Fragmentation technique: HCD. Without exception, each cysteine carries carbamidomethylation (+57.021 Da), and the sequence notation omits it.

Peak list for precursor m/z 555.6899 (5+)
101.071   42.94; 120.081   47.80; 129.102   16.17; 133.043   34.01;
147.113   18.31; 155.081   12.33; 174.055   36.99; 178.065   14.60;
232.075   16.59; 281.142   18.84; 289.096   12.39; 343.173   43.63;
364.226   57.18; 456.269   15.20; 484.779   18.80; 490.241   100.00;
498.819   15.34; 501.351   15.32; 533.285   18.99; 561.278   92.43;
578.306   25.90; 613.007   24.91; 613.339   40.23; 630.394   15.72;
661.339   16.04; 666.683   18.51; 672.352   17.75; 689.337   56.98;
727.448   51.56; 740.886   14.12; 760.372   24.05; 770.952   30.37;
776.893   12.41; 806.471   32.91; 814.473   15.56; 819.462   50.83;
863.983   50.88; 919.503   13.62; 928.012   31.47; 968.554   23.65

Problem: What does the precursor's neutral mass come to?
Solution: The expression (m/z − 1.00728) × 5 evaluates to 2773.413 Da.

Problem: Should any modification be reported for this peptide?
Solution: Negative.

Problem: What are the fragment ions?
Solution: 101.071 immonium Q; 120.081 immonium F; 129.102 y1-H2O; 133.043 immonium C(cam); 147.113 y1; 155.081 internal-GP; 232.075 internal-AC; 281.142 b5++; 289.096 internal-CQ; 343.173 b3; 364.226 y6++; 456.269 y8++; 484.779 y9++; 490.241 b4; 501.351 y4; 533.285 a5; 561.278 b5; 630.394 y5; 661.339 a6; 672.352 y18+++; 689.337 b6; 727.448 y6; 760.372 b7; 770.952 y14++; 806.471 y15++; 814.473 y7; 863.983 y16++; 919.503 y17-NH3++; 928.012 y17++; 968.554 y9

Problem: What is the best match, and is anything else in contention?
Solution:
1. RADFAQACQDAGVRFIGPSPEVVRK | high, 99%

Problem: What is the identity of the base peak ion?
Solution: The peak at m/z 490.241 is assigned to b4, which represents the first 4 residues (RADF), charge 1+.